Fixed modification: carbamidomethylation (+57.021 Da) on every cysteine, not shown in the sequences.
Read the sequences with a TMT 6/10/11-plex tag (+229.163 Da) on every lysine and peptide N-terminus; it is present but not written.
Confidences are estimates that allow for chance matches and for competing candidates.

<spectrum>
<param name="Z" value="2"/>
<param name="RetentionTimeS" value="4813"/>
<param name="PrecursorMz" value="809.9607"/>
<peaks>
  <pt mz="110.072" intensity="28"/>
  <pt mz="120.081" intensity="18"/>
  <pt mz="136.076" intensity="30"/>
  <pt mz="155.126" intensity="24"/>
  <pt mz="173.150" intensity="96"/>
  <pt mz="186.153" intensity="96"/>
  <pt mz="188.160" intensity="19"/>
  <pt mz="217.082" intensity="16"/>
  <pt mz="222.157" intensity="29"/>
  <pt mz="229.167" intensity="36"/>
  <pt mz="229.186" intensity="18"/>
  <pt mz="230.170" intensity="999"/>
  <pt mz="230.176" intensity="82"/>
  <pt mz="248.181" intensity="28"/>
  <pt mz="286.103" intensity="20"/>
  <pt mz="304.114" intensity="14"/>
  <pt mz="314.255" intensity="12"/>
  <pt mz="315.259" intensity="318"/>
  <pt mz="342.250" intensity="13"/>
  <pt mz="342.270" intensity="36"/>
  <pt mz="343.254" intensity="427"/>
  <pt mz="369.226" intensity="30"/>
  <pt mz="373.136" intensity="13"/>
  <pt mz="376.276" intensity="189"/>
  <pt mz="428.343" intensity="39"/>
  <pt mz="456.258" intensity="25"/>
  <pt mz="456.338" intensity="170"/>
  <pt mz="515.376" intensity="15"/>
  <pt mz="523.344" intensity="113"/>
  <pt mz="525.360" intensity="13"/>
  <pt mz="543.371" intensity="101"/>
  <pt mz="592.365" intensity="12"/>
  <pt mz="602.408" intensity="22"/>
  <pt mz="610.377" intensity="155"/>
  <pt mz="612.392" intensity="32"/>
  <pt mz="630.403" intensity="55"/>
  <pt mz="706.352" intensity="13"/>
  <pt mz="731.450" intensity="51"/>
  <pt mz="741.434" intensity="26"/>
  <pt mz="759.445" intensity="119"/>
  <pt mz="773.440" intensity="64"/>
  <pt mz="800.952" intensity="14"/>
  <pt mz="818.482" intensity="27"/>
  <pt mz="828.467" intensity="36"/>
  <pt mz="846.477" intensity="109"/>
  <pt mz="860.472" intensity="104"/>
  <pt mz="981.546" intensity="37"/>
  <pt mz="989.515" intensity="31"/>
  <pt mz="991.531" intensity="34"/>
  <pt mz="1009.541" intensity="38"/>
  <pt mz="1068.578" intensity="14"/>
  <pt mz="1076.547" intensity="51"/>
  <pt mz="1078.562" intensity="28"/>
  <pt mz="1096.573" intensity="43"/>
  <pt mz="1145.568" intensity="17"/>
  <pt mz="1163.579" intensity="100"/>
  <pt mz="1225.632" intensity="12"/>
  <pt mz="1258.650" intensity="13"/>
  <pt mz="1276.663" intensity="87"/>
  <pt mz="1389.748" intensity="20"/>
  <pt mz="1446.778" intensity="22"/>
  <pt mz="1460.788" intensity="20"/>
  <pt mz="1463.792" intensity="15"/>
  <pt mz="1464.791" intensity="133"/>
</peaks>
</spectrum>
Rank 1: IISSESYSFK
Confidence in the match: secure, 99%
Mods: only the fixed ones | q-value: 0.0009 | Source protein: DNA-dependent protein kinase catalytic subunit (PRKDC, P78527) | Location: 3534-3543 | Observed mass: 1617.907 Da | Specificity: one end was not made by the enzyme
Marked peaks: y1+ +K = 376.276 | y2+ +F = 523.344 | y3+ +S = 610.377 | y4+ +Y = 773.440 | y5+ +S = 860.472 | y6+ +E = 989.515 | y7+ +S = 1076.547 | y8+ +S = 1163.579 | y9+ +I = 1276.663 | b1+ +I = 343.254 | b2+ +I = 456.338 | b3+ +S = 543.371 | b4+ +S = 630.403 | b5+ +E = 759.445 | b6+ +S = 846.477 | b7+ +Y = 1009.541 | b8+ +S = 1096.573 | y3-H2O+ = 592.365 | y8-H2O+ = 1145.568 | y9-H2O+ = 1258.650 | b3-H2O+ = 525.360 | b4-H2O+ = 612.392 | b5-H2O+ = 741.434 | b6-H2O+ = 828.467 | b7-H2O+ = 991.531 | b8-H2O+ = 1078.562 | b9-H2O+ = 1225.632 | a1+ = 315.259 | a2+ = 428.343 | a3+ = 515.376 | a4+ = 602.408 | a5+ = 731.450 | a6+ = 818.482 | a7+ = 981.546 | a8+ = 1068.578 | parent-H2O++ = 800.952 | int SE = 217.082 | int SSE-H2O = 286.103 | int SSE = 304.114 | imm F = 120.081 | imm Y = 136.076 | tag ion = 230.170

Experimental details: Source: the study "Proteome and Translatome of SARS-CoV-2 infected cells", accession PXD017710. Species sampled: Homo sapiens. Experimental condition: run type: fraction series; material: cells; fraction: 6. The peptides come from proteins digested with trypsin. MS instrument: Q Exactive HF | fragmentation: HCD.